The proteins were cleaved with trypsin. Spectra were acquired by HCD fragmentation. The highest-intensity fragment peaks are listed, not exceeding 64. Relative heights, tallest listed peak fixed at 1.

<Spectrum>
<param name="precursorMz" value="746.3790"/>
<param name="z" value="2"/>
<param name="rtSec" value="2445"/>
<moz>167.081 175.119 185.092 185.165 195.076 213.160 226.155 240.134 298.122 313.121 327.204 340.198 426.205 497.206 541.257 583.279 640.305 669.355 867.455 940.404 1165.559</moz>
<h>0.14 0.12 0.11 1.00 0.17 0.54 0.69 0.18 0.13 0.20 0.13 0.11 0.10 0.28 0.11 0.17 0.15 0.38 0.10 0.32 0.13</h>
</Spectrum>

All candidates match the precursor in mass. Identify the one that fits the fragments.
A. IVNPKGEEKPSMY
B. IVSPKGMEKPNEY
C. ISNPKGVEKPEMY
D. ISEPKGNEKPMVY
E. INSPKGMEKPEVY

Candidate A. In terms of matched b and y ions, the counts are 9 for A, 2 for B, 1 for C, 0 for D and 0 for E.

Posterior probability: 99%
Annotation: 167.081 [int(PS-H2O)], 185.092 [int(PS)], 185.165 [a2], 213.160 [b2], 226.155 [int(PK)], 313.121 [y2], 327.204 [b3], 340.198 [int(NPK)], 497.206 [y4], 583.279 [y10^2+], 640.305 [y11^2+], 669.355 [int(PKGEEK)], 867.455 [b8], 940.404 [y8], 1165.559 [y10]